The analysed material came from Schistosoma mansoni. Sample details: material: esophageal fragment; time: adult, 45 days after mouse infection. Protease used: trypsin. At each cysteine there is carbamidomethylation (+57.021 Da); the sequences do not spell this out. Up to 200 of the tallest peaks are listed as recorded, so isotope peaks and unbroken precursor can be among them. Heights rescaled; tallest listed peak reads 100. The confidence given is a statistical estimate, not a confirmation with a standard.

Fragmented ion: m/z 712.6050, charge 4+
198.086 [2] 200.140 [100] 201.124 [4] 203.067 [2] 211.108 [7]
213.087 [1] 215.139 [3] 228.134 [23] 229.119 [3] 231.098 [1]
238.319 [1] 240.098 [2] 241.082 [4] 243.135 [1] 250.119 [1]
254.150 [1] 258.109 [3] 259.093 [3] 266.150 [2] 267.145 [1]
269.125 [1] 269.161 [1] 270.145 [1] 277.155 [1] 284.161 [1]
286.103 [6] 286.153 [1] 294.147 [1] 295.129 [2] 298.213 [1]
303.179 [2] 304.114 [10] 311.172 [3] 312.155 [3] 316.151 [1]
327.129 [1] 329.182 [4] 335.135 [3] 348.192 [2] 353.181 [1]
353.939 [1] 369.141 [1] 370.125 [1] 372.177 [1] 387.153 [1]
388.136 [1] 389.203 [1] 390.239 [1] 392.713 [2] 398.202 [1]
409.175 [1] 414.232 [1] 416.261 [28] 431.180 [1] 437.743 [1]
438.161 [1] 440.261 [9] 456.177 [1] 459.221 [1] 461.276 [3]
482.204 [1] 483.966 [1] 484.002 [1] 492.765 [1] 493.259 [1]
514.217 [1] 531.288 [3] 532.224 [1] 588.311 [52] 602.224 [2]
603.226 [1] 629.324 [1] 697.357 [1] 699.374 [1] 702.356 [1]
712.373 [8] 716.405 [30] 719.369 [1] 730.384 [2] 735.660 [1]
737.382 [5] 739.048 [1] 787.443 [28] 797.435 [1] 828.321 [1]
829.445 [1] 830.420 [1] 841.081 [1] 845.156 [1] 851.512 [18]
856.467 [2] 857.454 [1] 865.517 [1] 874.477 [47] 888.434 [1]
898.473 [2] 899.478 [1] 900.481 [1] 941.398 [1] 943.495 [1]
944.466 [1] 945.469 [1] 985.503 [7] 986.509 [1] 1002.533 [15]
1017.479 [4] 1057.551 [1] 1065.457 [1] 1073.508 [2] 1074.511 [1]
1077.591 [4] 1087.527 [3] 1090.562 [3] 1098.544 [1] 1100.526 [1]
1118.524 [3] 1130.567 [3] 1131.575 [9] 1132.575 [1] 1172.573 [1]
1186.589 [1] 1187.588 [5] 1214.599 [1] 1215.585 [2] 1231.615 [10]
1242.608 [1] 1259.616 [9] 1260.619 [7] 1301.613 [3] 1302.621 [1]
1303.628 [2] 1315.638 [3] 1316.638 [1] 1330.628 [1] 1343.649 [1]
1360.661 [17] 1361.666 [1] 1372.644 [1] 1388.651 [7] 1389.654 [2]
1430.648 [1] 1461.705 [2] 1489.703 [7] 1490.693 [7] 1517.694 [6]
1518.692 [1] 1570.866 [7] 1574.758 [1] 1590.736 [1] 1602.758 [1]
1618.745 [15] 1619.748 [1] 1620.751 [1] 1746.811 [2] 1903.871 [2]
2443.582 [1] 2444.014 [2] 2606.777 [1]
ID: NLTSDLDSLRETLEEEQSAKGDLQR (90%)
Chemical formula: C116H195N35O48; Calculated mass: 2846.3894 Da; Explained intensity: 63%; Bond coverage: 11 of 24; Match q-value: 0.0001; Measured neutral mass: 2846.391 Da; Residues whose order the peaks leave open: N1-L2, S4-E15, Q24-R25
Assignments: 200.140 -> a2, 588.311 -> y5, 874.477 -> y8, 716.405 -> y6, 416.261 -> y3, 787.443 -> y7, 228.134 -> b2, 1002.533 -> y9, 304.114 -> int. TSD, 1131.575 -> y10, 985.503 -> y9-NH3, 211.108 -> b2-NH3, 286.103 -> int. TSD-H2O, 241.082 -> int. EE-H2O, 201.124 -> int. SL, 329.182 -> b3, 531.288 -> y4, 215.139 -> int. LT, 311.172 -> b3-H2O, 258.109 -> int. EQ, 312.155 -> b3-NH3, 229.119 -> int. DL, 259.093 -> int. EE, 303.179 -> y2, 240.098 -> int. EQ-H2O, 203.067 -> int. SD, 856.467 -> y8-H2O, 266.150 -> y4++, 493.259 -> y9-NH3++, 231.098 -> int. ET, 316.151 -> int. SDL, 213.087 -> int. ET-H2O, 372.177 -> int. LEE, 243.135 -> int. LE, 437.743 -> y8++, 1372.644 -> y12-NH3, 1242.608 -> y11-H2O, 1098.544 -> b10-NH3, 514.217 -> b5-NH3, 370.125 -> int. EEE-H2O, 398.202 -> b4-H2O, 388.136 -> int. EEE, 431.180 -> int. SDLD, 414.232 -> int. KGDL, 857.454 -> y8-NH3, 699.374 -> y6-NH3, 387.153 -> int. EEQ, 1132.575 -> y10 iso1, 492.765 -> y9-H2O++, 369.141 -> int. EEQ-H2O, 986.509 -> y9-NH3 iso1, 286.153 -> y2-NH3